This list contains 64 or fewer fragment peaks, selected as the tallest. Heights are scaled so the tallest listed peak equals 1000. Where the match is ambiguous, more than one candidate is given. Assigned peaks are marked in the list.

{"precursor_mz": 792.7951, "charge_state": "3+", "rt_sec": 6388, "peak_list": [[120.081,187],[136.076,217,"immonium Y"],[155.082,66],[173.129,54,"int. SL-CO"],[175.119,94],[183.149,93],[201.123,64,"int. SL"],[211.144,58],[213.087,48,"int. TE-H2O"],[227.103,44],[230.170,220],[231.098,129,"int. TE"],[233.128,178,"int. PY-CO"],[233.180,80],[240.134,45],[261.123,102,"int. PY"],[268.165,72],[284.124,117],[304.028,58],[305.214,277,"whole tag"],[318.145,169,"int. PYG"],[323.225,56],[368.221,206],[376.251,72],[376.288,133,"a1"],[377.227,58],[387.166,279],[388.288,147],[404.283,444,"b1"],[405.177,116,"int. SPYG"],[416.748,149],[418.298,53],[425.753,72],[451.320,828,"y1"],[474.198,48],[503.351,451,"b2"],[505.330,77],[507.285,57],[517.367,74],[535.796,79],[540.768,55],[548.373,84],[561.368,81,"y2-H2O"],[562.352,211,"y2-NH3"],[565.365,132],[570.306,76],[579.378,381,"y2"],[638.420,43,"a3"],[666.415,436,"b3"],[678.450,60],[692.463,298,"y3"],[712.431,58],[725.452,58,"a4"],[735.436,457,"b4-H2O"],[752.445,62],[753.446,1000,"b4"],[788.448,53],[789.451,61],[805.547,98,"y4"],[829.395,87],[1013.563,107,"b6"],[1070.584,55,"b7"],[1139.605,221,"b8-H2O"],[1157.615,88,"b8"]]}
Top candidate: [TMTpro]-VVYSPYGSLATEILQK[TMTpro] 0.99
Theoretical neutral mass: 2375.3597 Da
Explained intensity: 67%
Backbone bonds with an ion: 11 of 15
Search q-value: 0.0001
From protein: UDP-glucuronosyltransferase 1A1 (Ugt1a1, Q64550)
Position in protein: 227-242
Order taken from the database: P5-Y6, L9-E12

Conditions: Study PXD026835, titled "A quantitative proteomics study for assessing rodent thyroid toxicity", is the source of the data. Species sampled: Rattus norvegicus. Sample conditions: strain: Wistar (RjHan:WI), male; material: liver; fraction: 2. Digestion was done with trypsin. Instrument = Q Exactive HF; fragmentation = HCD.